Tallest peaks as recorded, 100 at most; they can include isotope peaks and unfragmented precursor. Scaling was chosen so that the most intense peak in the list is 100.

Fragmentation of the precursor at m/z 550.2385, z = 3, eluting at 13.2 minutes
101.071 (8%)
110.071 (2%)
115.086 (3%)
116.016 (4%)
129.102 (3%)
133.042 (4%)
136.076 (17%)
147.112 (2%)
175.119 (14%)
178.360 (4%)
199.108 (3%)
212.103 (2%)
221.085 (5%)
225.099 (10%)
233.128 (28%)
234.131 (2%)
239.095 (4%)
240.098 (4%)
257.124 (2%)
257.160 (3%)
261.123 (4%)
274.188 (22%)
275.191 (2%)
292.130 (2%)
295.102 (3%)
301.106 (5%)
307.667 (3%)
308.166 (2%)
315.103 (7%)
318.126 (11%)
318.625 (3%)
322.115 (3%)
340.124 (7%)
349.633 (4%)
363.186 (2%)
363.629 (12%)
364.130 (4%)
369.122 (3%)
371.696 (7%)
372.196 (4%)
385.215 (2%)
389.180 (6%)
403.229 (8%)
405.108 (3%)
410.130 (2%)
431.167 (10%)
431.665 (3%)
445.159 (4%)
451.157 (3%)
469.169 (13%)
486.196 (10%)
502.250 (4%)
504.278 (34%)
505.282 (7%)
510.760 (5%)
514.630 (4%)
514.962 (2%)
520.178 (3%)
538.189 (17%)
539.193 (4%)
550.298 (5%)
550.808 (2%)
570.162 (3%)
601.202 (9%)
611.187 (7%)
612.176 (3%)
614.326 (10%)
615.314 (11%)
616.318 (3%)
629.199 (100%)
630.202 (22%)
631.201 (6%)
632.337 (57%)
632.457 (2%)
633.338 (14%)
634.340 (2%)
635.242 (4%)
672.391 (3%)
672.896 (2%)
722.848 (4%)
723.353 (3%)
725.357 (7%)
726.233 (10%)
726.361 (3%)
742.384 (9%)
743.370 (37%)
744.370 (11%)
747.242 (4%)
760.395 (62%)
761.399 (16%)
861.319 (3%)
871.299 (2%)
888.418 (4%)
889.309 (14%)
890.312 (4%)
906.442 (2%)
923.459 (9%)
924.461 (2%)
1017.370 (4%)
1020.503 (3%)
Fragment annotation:
- b5, 629.199
- y6, 760.395
- y5, 632.337
- y6-NH3, 743.370
- y4, 504.278
- internal PY-CO, 233.128
- b5 M+1, 630.202
- y2, 274.188
- imm. Y, 136.076
- y6 M+1, 761.399
- b7, 889.309
- y5 M+1, 633.338
- y1, 175.119
- b4, 469.169
- b6^2+, 363.629
- y6-NH3 M+1, 744.370
- y5-NH3, 615.314
- b2, 225.099
- y5-H2O, 614.326
- a5, 601.202
- y6-H2O, 742.384
- y7, 923.459
- y3, 403.229
- imm. Q, 101.071
- y6-H2O^2+, 371.696
- b3, 340.124
- b5-H2O, 611.187
- b5^2+, 315.103
- y4 M+1, 505.282
- b5 M+2, 631.201
- internal PYQ, 389.180
- y8^2+, 510.760
- internal PY, 261.123
- y8-NH3^2+, 502.250
- b6^2+ M+1, 364.130
- b7^2+, 445.159
- b8, 1017.370
- y6-H2O^2+ M+1, 372.196
- b7 M+1, 890.312
- imm. C(cam), 133.042
- y2-NH3, 257.160
- internal DEC(cam), 405.108
- b4-H2O, 451.157
- a7, 861.319
- y5-H2O^2+, 307.667
- y5-NH3 M+1, 616.318
- y8, 1020.503
- b3-H2O, 322.115
- imm. H, 110.071
- b7-H2O, 871.299
- y2 M+1, 275.191
- y5 M+2, 634.340
- internal PY-CO M+1, 234.131
- y7-NH3, 906.442
- y7 M+1, 924.461
- internal QQ, 257.124
- y3-H2O, 385.215
- internal YQ, 292.130
- y5-H2O^2+ M+1, 308.166
Best hit: SHDEC(cam)PYQQTEVR (confidence 0.99)
Modified residues: carbamidomethylation on C5 | Chemical formula: C67H101N21O26S | Calculated mass: 1647.6947 Da | Intensity explained: 79% | Bond coverage: 11 of 12 | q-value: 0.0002 | Protein: Ribosome modulation factor (rmf, Q9KRZ9) | Residues: 25-37 | Species: Vibrio cholerae | Order not fixed by the main ion series: S1-H2

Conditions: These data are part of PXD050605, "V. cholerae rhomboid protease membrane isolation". The biological source of the sample is Vibrio cholerae O1 biovar El Tor str. N16961. Sample details: strain: N16961; material: membrane fraction; fraction: gel band 10. Digested with trypsin. Acquired on Orbitrap Fusion Lumos.